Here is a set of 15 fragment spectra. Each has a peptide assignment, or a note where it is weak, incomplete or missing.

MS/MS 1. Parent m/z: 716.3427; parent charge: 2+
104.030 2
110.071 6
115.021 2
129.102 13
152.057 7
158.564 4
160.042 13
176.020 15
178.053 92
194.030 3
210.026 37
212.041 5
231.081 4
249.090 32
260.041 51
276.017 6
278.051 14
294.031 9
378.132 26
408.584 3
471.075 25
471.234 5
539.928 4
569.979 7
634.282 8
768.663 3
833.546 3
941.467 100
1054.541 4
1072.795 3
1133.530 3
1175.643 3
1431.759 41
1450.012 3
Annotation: 941.47 y(8); 471.23 y(8)²⁺; 1054.54 y(9); 249.09 b(2); 378.13 b(3); 231.08 b(2)-H2O
Plausible peptides:
#1 M[Oxidation]TELPIDENTPR: strong, 90%
Theoretical neutral mass: 1430.6711 Da

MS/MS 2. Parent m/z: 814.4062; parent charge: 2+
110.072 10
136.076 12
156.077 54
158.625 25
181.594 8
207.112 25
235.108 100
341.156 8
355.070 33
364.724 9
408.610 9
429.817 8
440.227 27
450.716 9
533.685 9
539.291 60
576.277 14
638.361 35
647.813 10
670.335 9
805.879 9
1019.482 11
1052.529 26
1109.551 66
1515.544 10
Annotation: 156.08 y(1); 341.16 y(3); 440.23 y(4); 539.29 y(5); 638.36 y(6); 1052.53 y(9); 1109.55 y(10); 647.81 y(12)²⁺; 235.11 b(2); 576.28 b(6); 207.11 a(2); 805.88 prec-NH3²⁺; 110.07 imm(H); 136.08 imm(Y)
Plausible peptides:
#1 YAVGQGPMWVVVNAH: very strong, 99%
Theoretical neutral mass: 1626.7977 Da

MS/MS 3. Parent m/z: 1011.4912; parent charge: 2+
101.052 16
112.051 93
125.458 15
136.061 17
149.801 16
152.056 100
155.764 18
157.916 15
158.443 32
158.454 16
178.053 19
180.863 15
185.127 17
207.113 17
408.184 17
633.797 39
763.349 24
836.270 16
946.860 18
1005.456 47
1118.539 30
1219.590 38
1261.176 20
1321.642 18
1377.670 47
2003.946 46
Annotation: 763.35 y(7); 1005.46 y(9); 1118.54 y(10); 1219.59 y(11); 1377.67 y(13); 185.13 b(2)
Plausible peptides:
#1 ALTEETGTTIEIEDDGTVK: strong, 90%
Theoretical neutral mass: 2020.9688 Da

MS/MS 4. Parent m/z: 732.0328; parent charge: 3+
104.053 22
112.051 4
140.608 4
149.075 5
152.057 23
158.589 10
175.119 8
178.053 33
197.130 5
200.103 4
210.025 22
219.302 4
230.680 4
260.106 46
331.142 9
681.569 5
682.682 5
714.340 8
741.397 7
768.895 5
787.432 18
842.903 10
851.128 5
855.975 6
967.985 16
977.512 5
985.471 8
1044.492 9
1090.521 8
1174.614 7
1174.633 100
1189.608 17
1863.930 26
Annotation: 175.12 y(1); 1090.52 y(10); 1189.61 y(11); 768.90 y(14)²⁺; 1863.93 y(18); 967.99 y(19)²⁺; 260.11 b(2); 331.14 b(3); 200.10 internal-AAG; 104.05 imm(M)
Plausible peptides:
#1 MQAAGAQAYLVNTGWNGTGKR: strong, 90%
Theoretical neutral mass: 2193.0749 Da

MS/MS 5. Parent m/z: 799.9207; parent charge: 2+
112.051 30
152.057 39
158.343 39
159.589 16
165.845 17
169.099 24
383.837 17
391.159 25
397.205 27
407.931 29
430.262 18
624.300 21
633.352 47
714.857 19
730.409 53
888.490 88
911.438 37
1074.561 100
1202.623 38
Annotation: 730.41 y(8); 888.49 y(10); 1074.56 y(11); 1202.62 y(12); 169.10 b(2); 397.21 b(4)
Plausible peptides:
#1 APVEQWSAGATGLGVR: strong, 90%
Theoretical neutral mass: 1597.8213 Da

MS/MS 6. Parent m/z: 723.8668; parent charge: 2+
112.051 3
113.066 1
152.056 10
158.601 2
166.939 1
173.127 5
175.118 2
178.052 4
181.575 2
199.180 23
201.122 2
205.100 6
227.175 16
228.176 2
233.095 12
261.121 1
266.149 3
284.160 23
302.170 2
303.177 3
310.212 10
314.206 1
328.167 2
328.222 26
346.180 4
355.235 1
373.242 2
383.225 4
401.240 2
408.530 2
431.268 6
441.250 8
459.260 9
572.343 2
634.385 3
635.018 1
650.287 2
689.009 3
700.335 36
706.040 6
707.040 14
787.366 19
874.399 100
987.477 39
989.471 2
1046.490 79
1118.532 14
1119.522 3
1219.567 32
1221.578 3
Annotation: 175.12 y(1); 650.29 y(5); 1046.49 y(9); 201.12 b(2); 302.17 b(3); 401.24 b(4); 284.16 b(3)-H2O; 383.23 b(4)-H2O; 173.13 a(2); 373.24 a(4)
Plausible peptides:
#1 ISTVPEAVEMQSR: strong, 90%
Theoretical neutral mass: 1445.7184 Da

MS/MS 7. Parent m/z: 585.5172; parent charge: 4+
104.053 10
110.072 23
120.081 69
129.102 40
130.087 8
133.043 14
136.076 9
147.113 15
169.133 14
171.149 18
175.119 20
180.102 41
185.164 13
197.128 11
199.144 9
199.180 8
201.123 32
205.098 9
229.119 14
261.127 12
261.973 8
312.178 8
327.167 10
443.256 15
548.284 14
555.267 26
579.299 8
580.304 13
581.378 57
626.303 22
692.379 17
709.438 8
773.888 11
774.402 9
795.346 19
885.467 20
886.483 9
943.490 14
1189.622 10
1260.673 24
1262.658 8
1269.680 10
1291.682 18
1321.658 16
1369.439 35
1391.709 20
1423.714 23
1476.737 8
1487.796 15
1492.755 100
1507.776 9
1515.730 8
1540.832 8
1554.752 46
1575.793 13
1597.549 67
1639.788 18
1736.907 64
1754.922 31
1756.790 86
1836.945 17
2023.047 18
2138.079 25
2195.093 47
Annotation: 147.11 y(1); 548.28 y(5); 795.35 y(7); 229.12 b(2); 129.10 y(1)-H2O; 130.09 y(1)-NH3; 261.13 y(2)-NH3; 201.12 a(2); 104.05 imm(M); 110.07 imm(H); 133.04 imm(C(cam)); 136.08 imm(Y)
Plausible peptides:
#1 DIHPKYEEITASC[Carbamidomethyl]SC[Carbamidomethyl]GNVMK: weak, 60%

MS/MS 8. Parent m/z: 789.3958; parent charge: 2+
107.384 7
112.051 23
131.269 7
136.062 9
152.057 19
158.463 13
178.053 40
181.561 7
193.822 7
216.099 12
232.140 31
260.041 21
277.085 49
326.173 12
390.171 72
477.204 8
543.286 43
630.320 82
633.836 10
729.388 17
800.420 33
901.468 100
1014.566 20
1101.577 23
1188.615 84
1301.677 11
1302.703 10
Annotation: 232.14 y(2); 543.29 y(5); 630.32 y(6); 729.39 y(7); 800.42 y(8); 901.47 y(9); 1014.57 y(10); 1101.58 y(11); 1188.62 y(12); 277.09 b(2); 390.17 b(3); 477.20 b(4); 326.17 b(3)-CH4SO
Plausible peptides:
#1 M[Oxidation]ELSSLTAVSPVDGR: very strong, 99%
Theoretical neutral mass: 1576.7767 Da

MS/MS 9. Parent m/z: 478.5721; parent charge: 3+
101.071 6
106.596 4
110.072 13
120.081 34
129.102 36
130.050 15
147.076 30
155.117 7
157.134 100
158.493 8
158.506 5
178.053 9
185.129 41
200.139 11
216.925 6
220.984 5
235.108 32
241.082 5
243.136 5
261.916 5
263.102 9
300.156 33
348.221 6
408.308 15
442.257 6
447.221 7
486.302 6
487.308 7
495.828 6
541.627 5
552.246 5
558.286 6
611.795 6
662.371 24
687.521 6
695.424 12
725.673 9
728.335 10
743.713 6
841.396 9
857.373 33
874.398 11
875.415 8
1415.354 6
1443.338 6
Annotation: 147.08 y(1); 874.40 y(7); 185.13 b(2); 300.16 b(3); 447.22 b(4); 130.05 y(1)-NH3; 857.37 y(7)-NH3; 157.13 a(2); 235.11 internal-DF-CO; 263.10 internal-DF; 101.07 imm(Q); 120.08 imm(F)
Plausible peptides:
#1 ALDFIAERENQQ: strong, 90%
Theoretical neutral mass: 1432.6947 Da

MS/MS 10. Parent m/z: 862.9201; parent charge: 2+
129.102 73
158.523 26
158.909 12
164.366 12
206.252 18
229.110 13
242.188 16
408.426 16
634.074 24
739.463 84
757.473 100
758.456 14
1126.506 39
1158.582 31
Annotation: 1126.51 y(10); 242.19 b(2); 1158.58 b(10); 129.10 y(1)-H2O
Plausible peptides:
#1 LKDLETQSQDGTFDK: weak, 60%

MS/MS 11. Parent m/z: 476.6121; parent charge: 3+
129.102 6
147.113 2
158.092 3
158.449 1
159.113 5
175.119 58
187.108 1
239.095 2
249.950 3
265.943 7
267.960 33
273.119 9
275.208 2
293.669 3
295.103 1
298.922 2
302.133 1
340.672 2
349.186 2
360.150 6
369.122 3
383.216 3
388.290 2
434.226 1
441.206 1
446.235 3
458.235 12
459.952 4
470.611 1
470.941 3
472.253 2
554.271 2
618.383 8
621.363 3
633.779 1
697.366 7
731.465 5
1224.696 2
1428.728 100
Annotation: 147.11 y(1); 275.21 y(2); 388.29 y(3); 618.38 y(5); 731.47 y(6); 621.36 y(10)²⁺; 187.11 b(2); 472.25 b(4); 697.37 b(6); 349.19 b(6)²⁺; 129.10 y(1)-H2O; 1224.70 y(10)-NH3; 340.67 b(6)-NH3²⁺; 159.11 a(2); 470.61 prec-H2O³⁺; 470.94 prec-NH3³⁺
Plausible peptides:
#1 SVREPQLTELKK: very strong, 99%
Theoretical neutral mass: 1426.8144 Da

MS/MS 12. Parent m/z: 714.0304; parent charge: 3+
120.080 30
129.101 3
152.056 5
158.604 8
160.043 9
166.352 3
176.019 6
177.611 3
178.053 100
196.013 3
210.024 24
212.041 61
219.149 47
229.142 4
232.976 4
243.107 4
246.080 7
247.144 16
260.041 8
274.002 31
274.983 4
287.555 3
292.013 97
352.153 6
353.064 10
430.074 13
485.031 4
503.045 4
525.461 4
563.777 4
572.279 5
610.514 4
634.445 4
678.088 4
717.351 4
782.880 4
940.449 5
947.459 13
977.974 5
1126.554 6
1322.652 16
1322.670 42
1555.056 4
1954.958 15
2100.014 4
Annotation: 940.45 y(7); 1126.55 y(9); 563.78 y(9)²⁺; 1322.67 y(11); 782.88 y(13)²⁺; 947.46 y(16)²⁺; 247.14 b(2); 717.35 y(12)-NH3²⁺; 219.15 a(2); 120.08 imm(F)
Plausible peptides:
#1 FVTDLNQPVSVYM[Oxidation]TPKER: strong, 90%
Theoretical neutral mass: 2139.0670 Da

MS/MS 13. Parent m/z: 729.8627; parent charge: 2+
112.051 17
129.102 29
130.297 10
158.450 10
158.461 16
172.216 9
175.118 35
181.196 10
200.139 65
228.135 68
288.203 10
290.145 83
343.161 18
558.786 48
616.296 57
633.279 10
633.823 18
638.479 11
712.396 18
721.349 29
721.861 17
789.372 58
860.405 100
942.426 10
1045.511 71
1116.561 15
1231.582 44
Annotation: 175.12 y(1); 290.15 y(2); 633.28 y(5); 789.37 y(7); 860.41 y(8); 1045.51 y(10); 1116.56 y(11); 558.79 y(11)²⁺; 1231.58 y(12); 616.30 y(12)²⁺; 228.14 b(2); 343.16 b(3); 200.14 a(2); 721.35 prec-NH3²⁺
Plausible peptides:
#1 NLDAGKAGVEVDDR: very strong, 99%
Theoretical neutral mass: 1457.7110 Da

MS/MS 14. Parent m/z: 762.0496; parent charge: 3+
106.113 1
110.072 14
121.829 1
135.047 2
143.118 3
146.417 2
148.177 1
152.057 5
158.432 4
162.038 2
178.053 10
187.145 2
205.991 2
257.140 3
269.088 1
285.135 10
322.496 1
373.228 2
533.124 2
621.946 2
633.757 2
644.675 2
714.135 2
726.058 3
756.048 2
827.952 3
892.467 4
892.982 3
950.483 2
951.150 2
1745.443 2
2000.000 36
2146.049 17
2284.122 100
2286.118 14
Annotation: 827.95 y(15)²⁺; 892.47 y(16)²⁺; 2000.00 y(18); 285.14 b(2); 257.14 a(2); 756.05 prec-H2O³⁺; 2284.12 prec; 110.07 imm(H)
Plausible peptides:
#1 HFTDEPISEAQREAIINSAR: weak, 60%

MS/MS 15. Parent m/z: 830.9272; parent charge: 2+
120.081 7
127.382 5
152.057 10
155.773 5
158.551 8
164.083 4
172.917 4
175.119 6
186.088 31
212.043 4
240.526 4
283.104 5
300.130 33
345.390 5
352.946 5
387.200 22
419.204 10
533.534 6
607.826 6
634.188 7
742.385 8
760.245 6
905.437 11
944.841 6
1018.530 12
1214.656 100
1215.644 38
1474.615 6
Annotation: 175.12 y(1); 387.20 y(3); 742.39 y(6); 905.44 y(7); 1018.53 y(8); 1214.66 y(10); 607.83 y(10)²⁺; 186.09 b(2); 300.13 b(3); 283.10 b(3)-NH3; 120.08 imm(F)
Plausible peptides:
#1 GQNFPVLYNQLPDR: very strong, 99%
Theoretical neutral mass: 1659.8369 Da

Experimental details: The origin of the sample is Escherichia coli. Proteins were subjected to digestion with trypsin. Instrument | Q Exactive Plus. The software merged each recognised isotope cluster into one peak at charge 1.